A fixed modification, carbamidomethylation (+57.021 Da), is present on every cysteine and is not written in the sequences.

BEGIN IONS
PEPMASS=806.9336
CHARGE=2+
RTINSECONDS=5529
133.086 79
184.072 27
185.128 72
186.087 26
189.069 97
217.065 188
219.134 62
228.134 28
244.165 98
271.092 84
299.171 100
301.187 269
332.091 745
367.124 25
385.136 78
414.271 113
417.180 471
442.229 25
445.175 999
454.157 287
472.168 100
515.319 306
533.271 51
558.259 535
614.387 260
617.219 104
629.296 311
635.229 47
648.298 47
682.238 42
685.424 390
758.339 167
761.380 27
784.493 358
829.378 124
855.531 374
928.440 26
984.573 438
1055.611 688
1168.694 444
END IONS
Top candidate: (fo)-GMDILAEAVAVTLGPK
Confidence: highly likely
Share of listed intensity explained: 86% | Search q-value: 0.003 | Source protein: Chaperonin GroEL 1 (groEL1, Q05972) | Organism: Synechocystis sp. | Neutral mass: 1611.853 Da | Order not fixed by the main ion series: G1-M2, P15-K16
Ions assigned: 445.175 = b4, 332.091 = b3, 1055.611 = y11, 558.259 = b5, 417.180 = a4, 1168.694 = y12, 984.573 = y10, 685.424 = y7, 855.531 = y9, 784.493 = y8, 629.296 = b6, 515.319 = y5, 301.187 = y3, 614.387 = y6, 217.065 = b2, 758.339 = b7, 829.378 = b8, 414.271 = y4, 244.165 = y2, 189.069 = a2, 185.128 = internal-LA, 928.440 = b9

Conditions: Organism: Synechocystis sp. PCC 6803 substr. GT-I. Conditions of this sample: strain: PCC 6803 substrain GT-I; material: cells; medium: BG-11; setting: turbidostat photobioreactor, artificial day-night light regime, 7% CO2. Digest: trypsin. The instrument was Q Exactive HF, and the fragmentation method was HCD.